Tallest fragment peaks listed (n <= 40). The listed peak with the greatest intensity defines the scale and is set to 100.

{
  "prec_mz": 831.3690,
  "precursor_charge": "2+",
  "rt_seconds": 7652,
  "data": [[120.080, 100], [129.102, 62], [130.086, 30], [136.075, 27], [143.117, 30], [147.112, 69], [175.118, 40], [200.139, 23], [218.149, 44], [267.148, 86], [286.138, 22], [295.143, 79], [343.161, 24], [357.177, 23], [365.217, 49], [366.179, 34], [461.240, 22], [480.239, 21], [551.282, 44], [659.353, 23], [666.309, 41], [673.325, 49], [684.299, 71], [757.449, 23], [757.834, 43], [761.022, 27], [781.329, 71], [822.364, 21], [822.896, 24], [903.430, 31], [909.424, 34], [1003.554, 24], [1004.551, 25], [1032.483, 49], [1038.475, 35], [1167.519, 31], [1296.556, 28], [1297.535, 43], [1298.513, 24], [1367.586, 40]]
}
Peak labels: Imm-F = 120.080 | a2+ = 267.148 | b2+ = 295.143 | y7+ = 781.329 | y12++ = 684.299 | y1+ = 147.112 | y1-H2O+ = 129.102 | y3+ = 365.217 | y2+ = 218.149 | y5+ = 551.282 | y13++ = 757.834 | y6+ = 666.309 | y12+ = 1367.586 | y9+ = 1038.475 | b3+ = 366.179 | y8+ = 909.424 | y10+ = 1167.519 | y1-NH3+ = 130.086 | y11+ = 1296.556 | y2-H2O+ = 200.139 | y4+ = 480.239 | p-H2O++ = 822.364
Best candidate: FFAEEEKN[+0.9840]DADFAK, firm, 99%
Elemental formula: C75H104N16O27; Precursor error: -1.3 ppm; Bonds covered: 13 of 13; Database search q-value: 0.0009; Neutral mass: 1660.723 Da

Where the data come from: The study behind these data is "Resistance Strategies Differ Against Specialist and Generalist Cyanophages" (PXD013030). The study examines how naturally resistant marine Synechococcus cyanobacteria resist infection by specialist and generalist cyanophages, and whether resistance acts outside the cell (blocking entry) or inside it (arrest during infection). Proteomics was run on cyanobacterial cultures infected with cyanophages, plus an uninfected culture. The proteins underwent trypsin digestion. Precursors were fragmented using HCD; instrument: Q Exactive.